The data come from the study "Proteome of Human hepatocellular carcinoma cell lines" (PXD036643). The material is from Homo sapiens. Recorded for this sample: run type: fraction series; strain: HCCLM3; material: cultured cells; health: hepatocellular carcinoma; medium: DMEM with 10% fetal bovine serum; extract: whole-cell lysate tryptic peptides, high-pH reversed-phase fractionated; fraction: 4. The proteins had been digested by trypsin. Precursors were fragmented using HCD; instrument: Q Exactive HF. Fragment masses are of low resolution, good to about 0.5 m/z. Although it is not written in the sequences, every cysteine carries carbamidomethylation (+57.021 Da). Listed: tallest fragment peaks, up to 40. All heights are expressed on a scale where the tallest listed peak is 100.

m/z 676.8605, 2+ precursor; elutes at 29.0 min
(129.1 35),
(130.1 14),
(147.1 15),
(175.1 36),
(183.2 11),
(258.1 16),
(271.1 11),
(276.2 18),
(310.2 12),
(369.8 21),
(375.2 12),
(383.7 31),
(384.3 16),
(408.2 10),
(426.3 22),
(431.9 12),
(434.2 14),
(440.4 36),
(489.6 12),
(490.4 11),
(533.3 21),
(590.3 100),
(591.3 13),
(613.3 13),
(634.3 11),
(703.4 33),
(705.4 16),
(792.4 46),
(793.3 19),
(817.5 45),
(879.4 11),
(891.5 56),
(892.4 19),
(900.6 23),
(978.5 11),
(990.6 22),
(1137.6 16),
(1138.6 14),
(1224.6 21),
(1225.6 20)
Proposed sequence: KSFVVSAASATER (98%)
Modified residues: none
Theoretical neutral mass: 1351.7096 Da
Bond coverage: 8 of 12
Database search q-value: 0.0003
Protein match: Pleckstrin homology domain-containing family F member 1 (PLEKHF1, Q96S99)
Residues: 107-119
Protein's organism: Homo sapiens
Observed mass: 1351.706 Da
Order not shown by the fragments: A8-E12
Peak labels:
891.5 y9
792.4 y8
175.1 y1
990.6 y10
1224.6 y12
533.3 a5
1225.6 y12 isotope
892.4 y9 isotope
793.3 y8 isotope
1137.6 y11
705.4 y7
1138.6 y11 isotope
434.2 a4
634.3 y6